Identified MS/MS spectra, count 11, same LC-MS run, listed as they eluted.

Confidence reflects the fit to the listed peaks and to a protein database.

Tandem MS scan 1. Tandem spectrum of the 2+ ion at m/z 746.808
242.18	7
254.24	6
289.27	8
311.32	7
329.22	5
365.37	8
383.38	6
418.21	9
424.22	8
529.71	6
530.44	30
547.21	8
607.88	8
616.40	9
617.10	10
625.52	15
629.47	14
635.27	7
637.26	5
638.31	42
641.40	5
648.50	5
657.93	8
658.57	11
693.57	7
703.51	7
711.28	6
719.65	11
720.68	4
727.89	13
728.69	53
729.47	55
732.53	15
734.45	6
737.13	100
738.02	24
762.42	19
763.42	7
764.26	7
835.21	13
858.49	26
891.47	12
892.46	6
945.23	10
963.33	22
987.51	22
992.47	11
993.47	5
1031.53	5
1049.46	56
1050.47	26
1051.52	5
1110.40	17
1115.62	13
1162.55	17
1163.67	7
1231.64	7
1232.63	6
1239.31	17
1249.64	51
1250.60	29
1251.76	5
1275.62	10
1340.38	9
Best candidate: GC[Carbamidomethyl]C[Carbamidomethyl]QEEAQFETK[Label:13C(6)], 99%
Chemical formula: C53[13C]6H91N17O24S2
Intensity explained: 33%
Backbone bonds with an ion: 10 of 11
Protein match: Selenoprotein F (Selenof, Q9ERR7)
Location: 69-80
Species: Mus musculus
Neutral mass: 1491.601 Da
Fragment matches:
  729.47 y6+
  638.31 y10++
  530.44 y4+
  858.49 y7+
  963.33 b8+
  987.51 y8+
  1110.40 b9+
  629.47 y10-H2O++
  835.21 b7+
  1115.62 y9+
  658.57 y5+
  617.10 b5-H2O+
  1275.62 y10+
  1340.38 b11+
  635.27 b5+
  764.26 b6+
  383.38 y3+
  254.24 y2+
  641.40 y5-NH3+

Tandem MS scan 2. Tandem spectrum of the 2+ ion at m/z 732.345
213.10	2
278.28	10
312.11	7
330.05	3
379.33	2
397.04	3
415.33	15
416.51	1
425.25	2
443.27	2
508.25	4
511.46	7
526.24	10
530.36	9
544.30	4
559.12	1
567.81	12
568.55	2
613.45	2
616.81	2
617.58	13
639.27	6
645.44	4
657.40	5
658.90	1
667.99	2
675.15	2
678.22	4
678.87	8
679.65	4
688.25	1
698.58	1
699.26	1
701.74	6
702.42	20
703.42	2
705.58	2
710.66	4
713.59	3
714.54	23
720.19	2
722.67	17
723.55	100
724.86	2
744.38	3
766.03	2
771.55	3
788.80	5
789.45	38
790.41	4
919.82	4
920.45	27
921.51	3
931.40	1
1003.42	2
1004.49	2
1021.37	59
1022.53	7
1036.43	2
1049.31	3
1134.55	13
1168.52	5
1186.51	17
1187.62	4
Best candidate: ETVITMSGDDHPR[Label:13C(6)], 99%
Chemical formula: C53[13C]6H96N18O23S
Intensity explained: 76%
Backbone bonds with an ion: 11 of 12
Protein match: Prolow-density lipoprotein receptor-related protein 1 (Lrp1, Q91ZX7)
Location: 2324-2336
Species: Mus musculus
Neutral mass: 1462.675 Da
Fragment matches:
  723.55 prec-H2O++
  1021.37 y9+
  789.45 y7+
  920.45 y8+
  702.42 y6+
  1186.51 b11+
  415.33 y3+
  1134.55 y10+
  617.58 y11++
  567.81 y10++
  278.28 y2+
  526.24 b5-H2O+
  530.36 y4+
  511.46 y9++
  1022.53 y9+ iso1
  312.11 b3-H2O+
  657.40 b6-H2O+
  1168.52 b11-H2O+
  645.44 y5+
  790.41 y7+ iso1
  544.30 b5+
  1187.62 b11+ iso1
  921.51 y8+ iso1
  744.38 b7-H2O+
  771.55 y7-H2O+
  667.99 y12++
  1003.42 y9-H2O+
  443.27 b4+
  703.42 y6+ iso1
  416.51 y3+ iso1

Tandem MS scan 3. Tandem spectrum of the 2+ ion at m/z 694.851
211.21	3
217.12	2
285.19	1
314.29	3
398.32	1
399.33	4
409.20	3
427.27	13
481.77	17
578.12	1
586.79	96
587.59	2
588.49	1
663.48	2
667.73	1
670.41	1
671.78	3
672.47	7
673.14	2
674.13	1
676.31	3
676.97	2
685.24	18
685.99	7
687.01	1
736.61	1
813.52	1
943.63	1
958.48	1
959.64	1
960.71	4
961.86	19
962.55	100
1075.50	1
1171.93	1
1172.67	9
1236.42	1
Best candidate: SEPIPESNEGPVK[Label:13C(6)], 90%
Chemical formula: C53[13C]6H95N15O23
Intensity explained: 75%
Backbone bonds with an ion: 3 of 12
Protein match: Protein disulfide-isomerase A3 (Pdia3, P27773)
Location: 367-379
Species: Mus musculus
Neutral mass: 1387.687 Da
Fragment matches:
  962.55 y9+
  586.79 y11++
  481.77 y9++
  427.27 b4+
  1172.67 y11+
  685.99 prec-H2O++
  399.33 a4+
  409.20 b4-H2O+
  314.29 b3+
  217.12 b2+

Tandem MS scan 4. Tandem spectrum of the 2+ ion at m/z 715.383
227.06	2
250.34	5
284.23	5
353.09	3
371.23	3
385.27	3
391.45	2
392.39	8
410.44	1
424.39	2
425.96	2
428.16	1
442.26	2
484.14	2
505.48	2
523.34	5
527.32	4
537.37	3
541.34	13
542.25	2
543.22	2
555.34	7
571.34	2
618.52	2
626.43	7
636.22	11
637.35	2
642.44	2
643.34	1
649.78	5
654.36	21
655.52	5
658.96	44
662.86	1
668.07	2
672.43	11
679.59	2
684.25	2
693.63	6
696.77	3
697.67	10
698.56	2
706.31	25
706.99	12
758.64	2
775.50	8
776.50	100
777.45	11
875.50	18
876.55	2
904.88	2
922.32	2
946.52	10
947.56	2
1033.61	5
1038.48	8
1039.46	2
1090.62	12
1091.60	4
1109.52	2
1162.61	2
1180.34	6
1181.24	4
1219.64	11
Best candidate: IPEGSAVPATDAAPK[Label:13C(6)], 99%
Chemical formula: C56[13C]6H102N16O22
Intensity explained: 70%
Backbone bonds with an ion: 10 of 14
Protein match: Septin-9 (Septin9, Q80UG5)
Location: 173-187
Species: Mus musculus
Neutral mass: 1428.751 Da
Fragment matches:
  776.50 y8+
  658.96 y14++
  706.31 prec-H2O++
  654.36 b7+
  875.50 y9+
  1090.62 y12+
  1219.64 y13+
  636.22 b7-H2O+
  777.45 y8+ iso1
  946.52 y10+
  392.39 y4+
  1038.48 b11+
  626.43 a7+
  555.34 b6+
  250.34 y2+
  655.52 b7+ iso1
  1033.61 y11+
  527.32 a6+
  537.37 b6-H2O+
  1162.61 b13-H2O+
  947.56 y10+ iso1
  484.14 b5+
  637.35 b7-H2O+ iso1
  1039.46 b11+ iso1
  1109.52 b12+
  876.55 y9+ iso1

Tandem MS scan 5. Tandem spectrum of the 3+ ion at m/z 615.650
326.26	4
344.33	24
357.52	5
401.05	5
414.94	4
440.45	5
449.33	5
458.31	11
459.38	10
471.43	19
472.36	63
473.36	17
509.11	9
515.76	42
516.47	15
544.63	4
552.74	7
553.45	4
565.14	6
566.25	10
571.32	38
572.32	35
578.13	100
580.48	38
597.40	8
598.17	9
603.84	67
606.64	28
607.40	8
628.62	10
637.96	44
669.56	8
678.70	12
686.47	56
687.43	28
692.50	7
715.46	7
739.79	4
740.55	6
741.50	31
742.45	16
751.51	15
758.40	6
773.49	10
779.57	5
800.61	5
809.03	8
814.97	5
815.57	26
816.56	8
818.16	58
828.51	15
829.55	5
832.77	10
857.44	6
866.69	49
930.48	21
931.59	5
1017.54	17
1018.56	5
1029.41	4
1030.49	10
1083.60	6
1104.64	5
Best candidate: LPAK[Label:13C(6)]PEVSSDEDVQYR[Label:13C(6)], 99%
Chemical formula: C67[13C]12H125N21O29
Intensity explained: 68%
Backbone bonds with an ion: 11 of 15
Protein match: Trifunctional enzyme subunit alpha, mitochondrial (Hadha, Q8BMS1)
Location: 661-676
Species: Mus musculus
Neutral mass: 1843.928 Da
Fragment matches:
  578.13 y15+++
  472.36 y3+
  818.16 y14++
  686.47 y5+
  866.69 y15++
  637.96 b12++
  515.76 b10++
  571.32 y4+
  580.48 b11++
  741.50 b7+
  815.57 y6+
  344.33 y2+
  930.48 y7+
  1017.54 y8+
  473.36 y3+ iso1
  742.45 b7+ iso1
  828.51 b8+
  751.51 b14++
  458.31 b9++
  773.49 y13-H2O++
  1030.49 b10+
  509.11 y8++
  816.56 y6+ iso1
  809.03 y14-H2O++
  552.74 y9++
  715.46 y12++
  829.55 b8+ iso1
  1104.64 y9+
  931.59 y7+ iso1
  1018.56 y8+ iso1
  449.33 b9-H2O++
  326.26 y2-H2O+
  414.94 b8++

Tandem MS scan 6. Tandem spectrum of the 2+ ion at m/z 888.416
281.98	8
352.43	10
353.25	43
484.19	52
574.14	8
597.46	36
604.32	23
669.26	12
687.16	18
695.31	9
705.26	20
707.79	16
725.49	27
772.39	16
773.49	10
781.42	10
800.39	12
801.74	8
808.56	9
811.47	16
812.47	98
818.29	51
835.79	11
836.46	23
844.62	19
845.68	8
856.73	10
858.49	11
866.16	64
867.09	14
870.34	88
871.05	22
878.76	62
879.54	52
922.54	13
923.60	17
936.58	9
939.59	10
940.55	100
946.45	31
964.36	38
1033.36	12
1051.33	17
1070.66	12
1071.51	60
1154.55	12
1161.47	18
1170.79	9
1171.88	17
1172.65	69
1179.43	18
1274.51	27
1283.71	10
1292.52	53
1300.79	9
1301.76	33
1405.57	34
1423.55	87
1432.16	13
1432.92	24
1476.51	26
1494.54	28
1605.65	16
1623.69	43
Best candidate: LTEMETMQSQLMAEK[Label:13C(6)], 99%
Chemical formula: C66[13C]6H124N18O27S3
Intensity explained: 66%
Backbone bonds with an ion: 13 of 14
Protein match: Myosin-9 (Myh9, Q8VDD5)
Location: 868-882
Species: Mus musculus
Neutral mass: 1774.817 Da
Fragment matches:
  940.55 y8+
  812.47 y7+
  1423.55 b12+
  1172.65 y10+
  1071.51 y9+
  1292.52 b11+
  484.19 y4+
  818.29 b7-H2O+
  1623.69 b14+
  353.25 y3+
  964.36 b8+
  597.46 y5+
  1405.57 b12-H2O+
  1301.76 y11+
  946.45 b8-H2O+
  1494.54 b13+
  725.49 y6+
  1274.51 b11-H2O+
  1432.92 y12+
  836.46 b7+
  604.32 b5+
  705.26 b6+
  1161.47 b10-H2O+
  1179.43 b10+
  687.16 b6-H2O+
  923.60 y8-NH3+
  1051.33 b9+
  1605.65 b14-H2O+
  922.54 y8-H2O+
  1033.36 b9-H2O+
  1154.55 y10-H2O+
  1283.71 y11-H2O+
  781.42 y13++
  281.98 y2+

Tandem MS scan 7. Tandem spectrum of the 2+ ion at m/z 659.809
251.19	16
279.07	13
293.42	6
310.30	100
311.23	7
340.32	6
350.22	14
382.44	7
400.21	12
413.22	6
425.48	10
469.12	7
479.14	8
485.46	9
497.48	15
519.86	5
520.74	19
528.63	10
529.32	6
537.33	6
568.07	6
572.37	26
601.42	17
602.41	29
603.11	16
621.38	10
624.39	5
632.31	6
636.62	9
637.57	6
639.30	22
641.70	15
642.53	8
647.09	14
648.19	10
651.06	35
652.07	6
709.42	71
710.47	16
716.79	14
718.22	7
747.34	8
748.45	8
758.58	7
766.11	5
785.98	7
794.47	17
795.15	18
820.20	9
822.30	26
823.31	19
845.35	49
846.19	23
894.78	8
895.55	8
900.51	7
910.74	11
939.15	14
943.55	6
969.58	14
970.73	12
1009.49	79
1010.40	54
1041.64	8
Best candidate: DYAFIHFDER[Label:13C(6)], 99%
Chemical formula: C55[13C]6H81N15O18
Intensity explained: 47%
Backbone bonds with an ion: 6 of 9
Protein match: Heterogeneous nuclear ribonucleoprotein Q (Syncrip, Q7TMK9)
Location: 372-381
Species: Mus musculus
Neutral mass: 1317.603 Da
Fragment matches:
  310.30 y2+
  1009.49 b8+
  709.42 y5+
  1010.40 b8+ iso1
  651.06 prec-H2O++
  602.41 y9++
  572.37 y4+
  710.47 y5+ iso1
  251.19 a2+
  969.58 y7+
  350.22 b3+
  279.07 b2+
  485.46 y7++
  479.14 b4-H2O+
  747.34 b6+

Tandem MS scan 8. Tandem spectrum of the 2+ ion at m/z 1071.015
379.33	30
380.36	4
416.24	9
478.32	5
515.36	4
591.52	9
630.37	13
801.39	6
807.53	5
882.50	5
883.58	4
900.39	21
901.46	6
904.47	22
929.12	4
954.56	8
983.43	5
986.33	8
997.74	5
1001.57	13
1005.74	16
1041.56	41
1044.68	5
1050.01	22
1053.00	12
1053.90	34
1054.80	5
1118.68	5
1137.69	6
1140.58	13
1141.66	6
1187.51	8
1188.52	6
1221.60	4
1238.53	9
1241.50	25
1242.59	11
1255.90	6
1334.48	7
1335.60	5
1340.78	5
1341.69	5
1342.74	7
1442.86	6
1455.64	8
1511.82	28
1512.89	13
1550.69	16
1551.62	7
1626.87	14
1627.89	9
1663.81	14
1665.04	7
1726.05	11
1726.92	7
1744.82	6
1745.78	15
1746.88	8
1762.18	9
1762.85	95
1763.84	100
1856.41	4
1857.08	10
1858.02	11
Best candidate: FHMVDGNVTGEFTDLVPEK[Label:13C(6)], 99%
Chemical formula: C89[13C]6H143N23O31S
Intensity explained: 75%
Backbone bonds with an ion: 13 of 18
Protein match: Activator of 90 kDa heat shock protein ATPase homolog 1 (Ahsa1, Q8BK64)
Location: 250-268
Species: Mus musculus
Neutral mass: 2140.015 Da
Fragment matches:
  1763.84 b16+ iso1
  1762.85 b16+
  1041.56 b10-NH3+
  379.33 y3+
  1511.82 y14+
  1241.50 y11+
  900.39 b8+
  1550.69 b14+
  1745.78 b16-NH3+
  1626.87 y15+
  1663.81 b15+
  1001.57 b9+
  1140.58 y10+
  1512.89 y14+ iso1
  630.37 b5+
  1858.02 y17+ iso1
  1726.05 y16+
  1242.59 y11+ iso1
  1857.08 y17+
  416.24 b3+
  591.52 y5+
  1627.89 y15+ iso1
  1187.51 b11+
  954.56 y8+
  1746.88 b16-NH3+ iso1
  1551.62 b14+ iso1
  1726.92 y16+ iso1
  901.46 b8+ iso1
  1744.82 b16-H2O+
  1188.52 b11+ iso1
  1141.66 y10+ iso1
  801.39 b7+
  983.43 b9-H2O+
  1341.69 y12+ iso1
  882.50 b8-H2O+
  1340.78 y12+
  997.74 y18++
  478.32 y4+
  807.53 y7+
  929.12 y17++
  515.36 b4+
  380.36 y3+ iso1

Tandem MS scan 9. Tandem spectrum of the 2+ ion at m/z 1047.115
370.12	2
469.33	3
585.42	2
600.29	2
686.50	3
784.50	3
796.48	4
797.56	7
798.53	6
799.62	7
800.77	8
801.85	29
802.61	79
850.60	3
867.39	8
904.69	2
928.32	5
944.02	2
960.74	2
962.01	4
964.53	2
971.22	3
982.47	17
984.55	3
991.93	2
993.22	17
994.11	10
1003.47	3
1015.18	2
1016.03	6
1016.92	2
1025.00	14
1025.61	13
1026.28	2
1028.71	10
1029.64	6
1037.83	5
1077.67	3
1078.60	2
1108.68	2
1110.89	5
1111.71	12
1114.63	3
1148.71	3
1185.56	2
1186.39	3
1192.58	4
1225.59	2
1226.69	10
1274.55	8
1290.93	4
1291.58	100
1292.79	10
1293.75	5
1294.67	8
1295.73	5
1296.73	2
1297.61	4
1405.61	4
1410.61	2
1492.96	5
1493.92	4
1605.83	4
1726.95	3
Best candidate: LVNQEVLADPLVPPQLTIK[Label:13C(6)], 90%
Chemical formula: C90[13C]6H163N23O28
Intensity explained: 48%
Backbone bonds with an ion: 6 of 18
Protein match: NADH-ubiquinone oxidoreductase 75 kDa subunit, mitochondrial (Ndufs1, Q91VD9)
Location: 674-692
Species: Mus musculus
Neutral mass: 2092.215 Da
Fragment matches:
  1291.58 b12+
  802.61 y7+
  982.47 b9+
  1111.71 y10+
  1226.69 y11+
  867.39 b8+
  1492.96 y14-NH3+
  796.48 b7+
  1493.92 y14-NH3+ iso1
  1192.58 b11+
  1726.95 b16+
  784.50 y7-H2O+
  964.53 b9-H2O+

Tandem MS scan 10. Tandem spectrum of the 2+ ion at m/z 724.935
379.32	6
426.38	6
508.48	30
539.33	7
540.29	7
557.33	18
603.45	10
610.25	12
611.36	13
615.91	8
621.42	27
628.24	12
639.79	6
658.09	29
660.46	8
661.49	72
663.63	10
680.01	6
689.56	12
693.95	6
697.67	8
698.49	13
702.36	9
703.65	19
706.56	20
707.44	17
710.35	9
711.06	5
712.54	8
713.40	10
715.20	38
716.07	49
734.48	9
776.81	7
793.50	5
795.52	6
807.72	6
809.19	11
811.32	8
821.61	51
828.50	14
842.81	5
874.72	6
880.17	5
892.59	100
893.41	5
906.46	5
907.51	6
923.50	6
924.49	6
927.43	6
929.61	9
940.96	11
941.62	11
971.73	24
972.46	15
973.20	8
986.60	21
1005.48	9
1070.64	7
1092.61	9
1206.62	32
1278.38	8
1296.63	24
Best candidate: IENSLASLLELLK[Label:13C(6)], 99%
Chemical formula: C59[13C]6H115N15O21
Intensity explained: 50%
Backbone bonds with an ion: 10 of 12
Protein match: N-alpha-acetyltransferase 25, NatB auxiliary subunit (Naa25, Q8BWZ3)
Location: 801-813
Species: Mus musculus
Neutral mass: 1447.855 Da
Fragment matches:
  892.59 y8+
  821.61 y7+
  716.07 prec-H2O++
  1206.62 y11+
  508.48 y4+
  621.42 y5+
  1296.63 b12+
  557.33 b5+
  828.50 b8+
  611.36 b6-NH3+
  628.24 b6+
  610.25 b6-H2O+
  941.62 b9+
  603.45 y5-H2O+
  1092.61 y10+
  734.48 y6+
  1005.48 y9+
  811.32 b8-NH3+
  539.33 b5-H2O+
  1070.64 b10+
  923.50 b9-H2O+
  874.72 y8-H2O+
  426.38 b4-H2O+
  379.32 y3+
  893.41 y8+ iso1

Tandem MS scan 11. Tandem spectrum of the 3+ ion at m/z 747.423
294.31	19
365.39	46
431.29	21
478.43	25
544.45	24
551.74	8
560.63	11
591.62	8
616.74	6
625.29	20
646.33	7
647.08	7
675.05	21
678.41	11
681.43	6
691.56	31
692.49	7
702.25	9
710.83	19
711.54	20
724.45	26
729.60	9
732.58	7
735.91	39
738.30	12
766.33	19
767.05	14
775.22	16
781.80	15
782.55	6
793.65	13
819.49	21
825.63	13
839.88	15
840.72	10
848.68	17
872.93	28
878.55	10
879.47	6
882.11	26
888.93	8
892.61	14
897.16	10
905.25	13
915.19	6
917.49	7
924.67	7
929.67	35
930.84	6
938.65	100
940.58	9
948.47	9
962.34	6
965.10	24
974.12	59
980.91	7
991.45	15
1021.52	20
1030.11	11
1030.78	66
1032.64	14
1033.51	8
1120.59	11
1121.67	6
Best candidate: VHAELADVLTEAVVDSILAIR[Label:13C(6)], 99%
Chemical formula: C93[13C]6H168N26O32
Intensity explained: 48%
Backbone bonds with an ion: 10 of 20
Protein match: T-complex protein 1 subunit zeta (Cct6a, P80317)
Location: 160-180
Species: Mus musculus
Neutral mass: 2239.247 Da
Fragment matches:
  938.65 b18++
  1030.78 b20++
  974.12 b19++
  365.39 y3+
  929.67 b18-H2O++
  882.11 b17++
  724.45 b14++
  478.43 y4+
  965.10 b19-H2O++
  675.05 b13++
  625.29 b12++
  294.31 y2+
  892.61 y8+
  825.63 b16++
  793.65 y7+
  678.41 y6+
  948.47 b9+
  591.62 y5+
  647.08 y12++

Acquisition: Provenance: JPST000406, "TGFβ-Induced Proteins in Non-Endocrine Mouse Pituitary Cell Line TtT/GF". Source organism: Mus musculus. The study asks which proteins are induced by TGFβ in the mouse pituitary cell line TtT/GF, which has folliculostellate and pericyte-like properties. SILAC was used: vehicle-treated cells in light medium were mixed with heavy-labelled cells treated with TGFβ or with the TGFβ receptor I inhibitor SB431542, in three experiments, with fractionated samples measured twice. Conditions of this sample: strain: TtT/GF; material: cultured cells; silac mix: vehicle (light) and TGFβ (heavy); fraction: fraction 3. Proteins were cut into peptides with trypsin. These spectra were measured on LTQ Orbitrap. Fragment tolerance: 0.5 m/z.